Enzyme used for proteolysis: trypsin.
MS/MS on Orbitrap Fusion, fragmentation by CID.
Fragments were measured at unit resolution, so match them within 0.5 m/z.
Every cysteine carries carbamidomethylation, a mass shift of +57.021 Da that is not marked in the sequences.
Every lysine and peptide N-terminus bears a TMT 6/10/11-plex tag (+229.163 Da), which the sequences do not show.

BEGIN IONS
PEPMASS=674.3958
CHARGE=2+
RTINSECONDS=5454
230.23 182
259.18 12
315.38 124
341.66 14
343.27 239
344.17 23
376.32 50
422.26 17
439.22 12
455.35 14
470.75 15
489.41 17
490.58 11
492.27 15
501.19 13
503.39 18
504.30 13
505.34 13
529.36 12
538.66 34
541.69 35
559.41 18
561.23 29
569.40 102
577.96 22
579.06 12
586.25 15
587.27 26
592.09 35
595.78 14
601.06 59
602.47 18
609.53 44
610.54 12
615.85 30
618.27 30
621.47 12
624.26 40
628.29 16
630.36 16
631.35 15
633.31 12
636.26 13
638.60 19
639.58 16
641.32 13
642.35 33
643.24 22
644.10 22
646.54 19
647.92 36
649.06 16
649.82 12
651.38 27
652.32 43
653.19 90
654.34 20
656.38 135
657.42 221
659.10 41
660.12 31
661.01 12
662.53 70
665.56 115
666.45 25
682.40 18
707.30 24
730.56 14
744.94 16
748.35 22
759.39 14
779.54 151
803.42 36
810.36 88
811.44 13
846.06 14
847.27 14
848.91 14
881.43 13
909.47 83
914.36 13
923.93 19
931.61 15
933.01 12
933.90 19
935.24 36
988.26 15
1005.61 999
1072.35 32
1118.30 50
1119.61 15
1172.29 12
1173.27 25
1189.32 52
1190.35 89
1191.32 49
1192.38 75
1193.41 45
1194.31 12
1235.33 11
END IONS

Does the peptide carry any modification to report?
No reportable modification.

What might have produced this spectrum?
LPELQVYTR (99%)

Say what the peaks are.
- a1, 315.38
- b1, 343.27
- b3, 569.40
- precursor-H2O++, 665.56
- y6, 779.54
- b5, 810.36
- b5 13C, 811.44
- b6, 909.47
- y8, 1005.61

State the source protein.
Surfeit locus protein 2 (SURF2, Q15527), residues 40 to 48.